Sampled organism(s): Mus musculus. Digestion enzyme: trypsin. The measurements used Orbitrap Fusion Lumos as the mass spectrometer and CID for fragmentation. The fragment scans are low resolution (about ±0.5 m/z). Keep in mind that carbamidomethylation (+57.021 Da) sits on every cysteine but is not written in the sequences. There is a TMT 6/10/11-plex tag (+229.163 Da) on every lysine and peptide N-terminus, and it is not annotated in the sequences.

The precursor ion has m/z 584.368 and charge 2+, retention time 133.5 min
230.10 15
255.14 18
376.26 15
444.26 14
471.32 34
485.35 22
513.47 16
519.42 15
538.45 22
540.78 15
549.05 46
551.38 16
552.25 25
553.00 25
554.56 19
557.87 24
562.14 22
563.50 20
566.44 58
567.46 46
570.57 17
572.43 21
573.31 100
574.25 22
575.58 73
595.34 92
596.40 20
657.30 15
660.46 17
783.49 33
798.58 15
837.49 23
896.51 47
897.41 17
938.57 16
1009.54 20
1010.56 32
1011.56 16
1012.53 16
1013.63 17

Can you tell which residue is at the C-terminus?
R, that is, arginine.

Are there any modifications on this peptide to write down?
No modifications to list.

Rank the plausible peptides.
{"TLEPLIPR": "almost certain, 98%"}

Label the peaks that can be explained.
m/z 573.31: b3
m/z 595.34: y5
m/z 575.58: precursor-18(2+)
m/z 896.51: b6
m/z 783.49: b5
m/z 837.49: y7
m/z 574.25: b3 iso1
m/z 596.40: y5 iso1
m/z 255.14: y2-17
m/z 897.41: b6 iso1
m/z 444.26: b2

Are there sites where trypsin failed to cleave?
No, none.

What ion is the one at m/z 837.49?
Peak m/z 837.49 -> y7: the last 7 residues (LEPLIPR), charge 1+.

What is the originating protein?
Scaffold protein ILK (Ilk, O55222), residues 310 to 317.

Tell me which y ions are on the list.
y5 and y7.